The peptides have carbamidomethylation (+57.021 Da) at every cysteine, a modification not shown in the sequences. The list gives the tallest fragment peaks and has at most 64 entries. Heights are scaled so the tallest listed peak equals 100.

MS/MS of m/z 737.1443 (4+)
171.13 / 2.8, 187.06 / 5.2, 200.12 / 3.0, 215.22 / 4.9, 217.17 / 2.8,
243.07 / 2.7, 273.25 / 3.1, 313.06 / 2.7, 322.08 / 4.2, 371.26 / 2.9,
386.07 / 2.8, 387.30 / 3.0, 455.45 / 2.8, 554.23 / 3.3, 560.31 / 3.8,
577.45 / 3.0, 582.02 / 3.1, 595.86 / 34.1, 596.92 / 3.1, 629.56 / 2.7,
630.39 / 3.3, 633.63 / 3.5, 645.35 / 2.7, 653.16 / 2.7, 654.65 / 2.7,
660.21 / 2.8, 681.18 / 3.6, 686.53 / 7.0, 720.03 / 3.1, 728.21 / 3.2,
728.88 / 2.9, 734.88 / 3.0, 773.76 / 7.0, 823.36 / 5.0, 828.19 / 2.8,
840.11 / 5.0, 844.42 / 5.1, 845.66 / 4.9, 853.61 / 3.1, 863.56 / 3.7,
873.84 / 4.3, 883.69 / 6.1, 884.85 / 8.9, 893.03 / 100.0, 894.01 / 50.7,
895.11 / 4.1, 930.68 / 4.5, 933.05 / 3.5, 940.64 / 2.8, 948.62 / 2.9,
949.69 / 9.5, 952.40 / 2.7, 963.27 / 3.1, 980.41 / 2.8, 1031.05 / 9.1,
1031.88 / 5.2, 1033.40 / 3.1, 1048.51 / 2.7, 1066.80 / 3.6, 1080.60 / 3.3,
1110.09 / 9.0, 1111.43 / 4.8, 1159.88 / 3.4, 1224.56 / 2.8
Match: LTNGIEVSAYIPGEGHNLQEHSVVLIR - almost certain
PTMs: none; Calculated monoisotopic mass: 2944.5407 Da; Precursor error: +2.5 ppm; Cleavages seen: 9 of 26; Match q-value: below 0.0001; Taxon: Filifactor alocis; Precursor neutral mass: 2944.548 Da; Residues whose order the peaks leave open: L1-T2, N3-E6, P12-L18, Q19-H21, S22-R27
Ion assignments: y16 2+ (893.03); y16 3+ (595.86); y17 2+ (949.69); y18 2+ (1031.05); y20 2+ (1110.09); y16-NH3 2+ (884.85); y6 (686.53); b2 (215.22); y19 2+ (1066.80); y21 2+ (1159.88); y9 (1080.60); b10 (1048.51)

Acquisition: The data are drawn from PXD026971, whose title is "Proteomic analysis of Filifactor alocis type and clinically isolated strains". Sample origin: Filifactor alocis. The study compares the whole proteomes of a Filifactor alocis reference strain and nine clinical oral isolates by label-free quantification, in triplicate cultures per strain. Strains carrying the RTX toxin gene ftxA are compared with strains lacking it. Conditions of this sample: material: cells; medium: fastidious anaerobe agar; time: 3 days; extract: tryptic digest (PreOmics iST). The sample was digested using trypsin. Measured on Orbitrap Fusion (HCD). Expect fragment mass errors of up to 0.5 m/z.